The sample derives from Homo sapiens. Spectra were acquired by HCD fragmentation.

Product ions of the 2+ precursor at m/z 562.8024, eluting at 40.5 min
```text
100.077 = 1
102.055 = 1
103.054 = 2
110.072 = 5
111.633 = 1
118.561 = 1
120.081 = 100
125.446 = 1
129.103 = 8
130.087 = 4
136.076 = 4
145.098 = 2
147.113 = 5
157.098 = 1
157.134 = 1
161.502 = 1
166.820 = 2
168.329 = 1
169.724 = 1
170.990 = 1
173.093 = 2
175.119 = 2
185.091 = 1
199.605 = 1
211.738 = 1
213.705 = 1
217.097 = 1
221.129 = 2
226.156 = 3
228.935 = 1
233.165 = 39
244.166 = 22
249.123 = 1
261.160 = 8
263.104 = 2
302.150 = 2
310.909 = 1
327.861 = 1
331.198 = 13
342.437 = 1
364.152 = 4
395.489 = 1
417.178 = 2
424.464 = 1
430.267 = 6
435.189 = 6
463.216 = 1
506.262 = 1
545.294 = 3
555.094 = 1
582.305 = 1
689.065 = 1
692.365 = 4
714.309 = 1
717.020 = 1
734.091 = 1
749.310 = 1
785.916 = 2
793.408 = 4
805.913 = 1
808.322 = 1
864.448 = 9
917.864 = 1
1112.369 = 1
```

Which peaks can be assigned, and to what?
y1 +K: 147.113
y2 +P: 244.166
y3 +S: 331.198
y4 +V: 430.267
y5 +D: 545.294
y6 +F: 692.365
y7 +T: 793.408
y8 +A: 864.448
b2 +FL: 261.160
y1-H2O: 129.103
y1-NH3: 130.087
y2-H2O: 226.156
a2: 233.165
int(AT-CO): 145.098
int(SP-CO): 157.098
int(AT): 173.093
int(SP): 185.091
int(TF-CO): 221.129
int(TF): 249.123
int(FD): 263.104
int(TFD): 364.152
int(ATFD): 435.189
F immonium: 120.081

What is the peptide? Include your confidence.
FLATFDVSPK 0.99

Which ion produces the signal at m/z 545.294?
The peak at m/z 545.294 is the ion y5, which here means the last 5 residues (DVSPK), charge 1+.